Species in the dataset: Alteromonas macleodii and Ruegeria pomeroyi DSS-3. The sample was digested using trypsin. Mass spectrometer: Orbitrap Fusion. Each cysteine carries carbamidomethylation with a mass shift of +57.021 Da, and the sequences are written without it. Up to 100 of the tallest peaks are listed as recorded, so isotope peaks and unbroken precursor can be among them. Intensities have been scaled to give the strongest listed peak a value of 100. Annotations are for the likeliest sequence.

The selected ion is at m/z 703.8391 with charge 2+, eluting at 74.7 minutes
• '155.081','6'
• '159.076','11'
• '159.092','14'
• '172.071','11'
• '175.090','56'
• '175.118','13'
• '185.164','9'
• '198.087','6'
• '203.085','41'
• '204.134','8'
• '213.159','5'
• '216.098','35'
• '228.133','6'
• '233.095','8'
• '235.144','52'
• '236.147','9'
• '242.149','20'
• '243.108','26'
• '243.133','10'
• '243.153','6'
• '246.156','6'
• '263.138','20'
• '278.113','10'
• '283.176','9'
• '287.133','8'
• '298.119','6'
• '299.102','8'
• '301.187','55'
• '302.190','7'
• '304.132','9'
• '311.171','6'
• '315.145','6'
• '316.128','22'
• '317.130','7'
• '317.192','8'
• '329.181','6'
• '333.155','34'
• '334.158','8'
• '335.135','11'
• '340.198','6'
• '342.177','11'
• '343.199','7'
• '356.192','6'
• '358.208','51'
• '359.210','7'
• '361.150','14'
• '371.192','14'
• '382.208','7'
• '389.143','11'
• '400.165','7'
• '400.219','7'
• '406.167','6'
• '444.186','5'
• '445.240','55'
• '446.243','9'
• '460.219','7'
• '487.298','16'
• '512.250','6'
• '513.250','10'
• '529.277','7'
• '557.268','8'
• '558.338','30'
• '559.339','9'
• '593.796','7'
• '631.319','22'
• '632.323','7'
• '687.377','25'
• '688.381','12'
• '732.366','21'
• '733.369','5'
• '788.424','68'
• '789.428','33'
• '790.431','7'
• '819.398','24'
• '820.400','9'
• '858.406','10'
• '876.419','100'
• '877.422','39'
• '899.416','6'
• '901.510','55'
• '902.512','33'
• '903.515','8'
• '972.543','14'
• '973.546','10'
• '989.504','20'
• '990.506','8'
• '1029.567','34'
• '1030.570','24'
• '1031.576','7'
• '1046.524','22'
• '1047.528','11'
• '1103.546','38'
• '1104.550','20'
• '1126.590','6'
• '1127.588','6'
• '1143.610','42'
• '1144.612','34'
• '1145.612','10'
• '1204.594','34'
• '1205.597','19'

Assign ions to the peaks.
204.134 = y2, 301.187 = y3, 358.208 = y4, 445.240 = y5, 631.319 = y6, 732.366 = y7, 819.398 = y8, 876.419 = y9, 989.504 = y10, 1046.524 = y11, 1103.546 = y12, 1204.594 = y13, 203.085 = b2, 304.132 = b3, 361.150 = b4, 283.176 = y3-H2O, 340.198 = y4-H2O, 858.406 = y9-H2O, 593.796 = y13-H2O²⁺, 400.165 = b5-H2O, 513.250 = b6-H2O, 175.090 = a2, 155.081 = internal GP, 159.076 = internal TG, 198.087 = internal TGG-H2O, 216.098 = internal TGG, 228.133 = internal GGL, 233.095 = internal MT, 329.181 = internal TGGL, 159.092 = immonium W, 302.190 = y3 M+1, 359.210 = y4 M+1, 446.243 = y5 M+1, 632.323 = y6 M+1, 733.369 = y7 M+1, 820.400 = y8 M+1, 877.422 = y9 M+1, 990.506 = y10 M+1, 1047.528 = y11 M+1, 1104.550 = y12 M+1, 1205.597 = y13 M+1

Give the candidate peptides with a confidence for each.
1) AMTGGLGSTWSGPGK: 0.99
Another precursor seems to contribute: VYNGALTEAGLAAR, charge 2, m/z 703.37; its peaks: 175.118 = y1, 246.156 = y2, 263.138 = b2, 317.192 = y3, 487.298 = y5, 558.338 = y6, 687.377 = y7, 788.424 = y8, 901.510 = y9, 972.543 = y10, 1029.567 = y11, 1143.610 = y12